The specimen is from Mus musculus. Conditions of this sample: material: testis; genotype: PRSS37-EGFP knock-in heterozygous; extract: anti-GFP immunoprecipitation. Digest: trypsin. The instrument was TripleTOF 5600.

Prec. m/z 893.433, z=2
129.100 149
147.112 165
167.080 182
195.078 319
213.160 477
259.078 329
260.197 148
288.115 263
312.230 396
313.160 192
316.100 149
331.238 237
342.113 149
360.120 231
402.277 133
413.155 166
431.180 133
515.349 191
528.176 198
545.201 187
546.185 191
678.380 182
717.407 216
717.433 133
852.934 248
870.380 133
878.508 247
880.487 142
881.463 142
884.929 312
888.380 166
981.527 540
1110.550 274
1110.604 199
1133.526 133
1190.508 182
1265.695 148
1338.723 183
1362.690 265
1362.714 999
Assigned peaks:
981.527 y9
259.078 b2-NH3
884.929 precursor-NH3++
1110.550 y10
331.238 y3
360.120 b3-NH3
717.407 y7
515.349 y5
546.185 b5-NH3
545.201 b5-H2O
888.380 b8-H2O
147.112 y1
260.197 y2
880.487 y8
402.277 y4
Suggested sequence: QM[+15.9949]TADLETYSDLAALK, probability 0.99
Elemental formula: C76H124N18O29S
Theoretical neutral mass: 1784.8502 Da
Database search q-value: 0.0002
Precursor neutral mass: 1784.851 Da
Order taken from the database: Q1-L6, S10-D11